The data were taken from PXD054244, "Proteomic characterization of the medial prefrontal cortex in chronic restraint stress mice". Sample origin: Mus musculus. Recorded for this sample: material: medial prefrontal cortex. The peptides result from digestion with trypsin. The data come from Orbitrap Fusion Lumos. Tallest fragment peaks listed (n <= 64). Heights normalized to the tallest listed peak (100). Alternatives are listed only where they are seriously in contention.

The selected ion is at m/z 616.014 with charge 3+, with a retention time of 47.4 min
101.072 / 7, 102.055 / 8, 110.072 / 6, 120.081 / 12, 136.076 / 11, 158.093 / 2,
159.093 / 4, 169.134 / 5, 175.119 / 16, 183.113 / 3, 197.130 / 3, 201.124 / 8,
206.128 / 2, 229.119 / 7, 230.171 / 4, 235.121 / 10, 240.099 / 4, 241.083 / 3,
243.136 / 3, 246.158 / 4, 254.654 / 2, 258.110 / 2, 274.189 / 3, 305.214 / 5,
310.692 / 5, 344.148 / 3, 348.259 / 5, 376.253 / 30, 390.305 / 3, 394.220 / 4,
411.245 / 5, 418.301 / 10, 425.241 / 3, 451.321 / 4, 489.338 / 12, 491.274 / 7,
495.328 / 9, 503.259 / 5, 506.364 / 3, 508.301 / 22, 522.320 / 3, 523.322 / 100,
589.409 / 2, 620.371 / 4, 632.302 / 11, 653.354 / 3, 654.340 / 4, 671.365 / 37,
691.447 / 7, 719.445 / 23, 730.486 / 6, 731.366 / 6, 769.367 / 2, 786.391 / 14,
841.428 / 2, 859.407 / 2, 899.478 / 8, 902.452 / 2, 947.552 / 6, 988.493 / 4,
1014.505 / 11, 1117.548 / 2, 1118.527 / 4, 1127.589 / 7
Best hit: (tmtpro)-AFPVLDIDYPHVR
Est. probability: 0.99
Alternatives: n/a
Monoisotopic mass: 1845.0110 Da; Explained intensity: 76%; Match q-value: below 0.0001; Protein: Sodium/hydrogen exchanger 1 (Slc9a1, Q61165); Protein positions: 92-104; Organism: Mus musculus; Observed mass: 1845.020 Da
Annotation:
110.072 imm. H
120.081 imm. F
136.076 imm. Y
158.093 y1-NH3
169.134 int PV-CO
175.119 y1
197.130 int PV
201.124 int LD-CO
206.128 y3^2
229.119 int LD
235.121 int PH
254.654 y4^2
274.189 y2
305.214 cleaved tag
344.148 int DID
348.259 a1
376.253 b1
394.220 y3-NH3
411.245 y3
425.241 int PVLD
491.274 y4-NH3
495.328 a2
508.301 y4
523.322 b2
620.371 b3
653.354 y11-H2O^2
654.340 y5-NH3
671.365 y5
691.447 a4
719.445 b4
769.367 y6-NH3
786.391 y6
899.478 y7
947.552 b6
1014.505 y8
1127.589 y9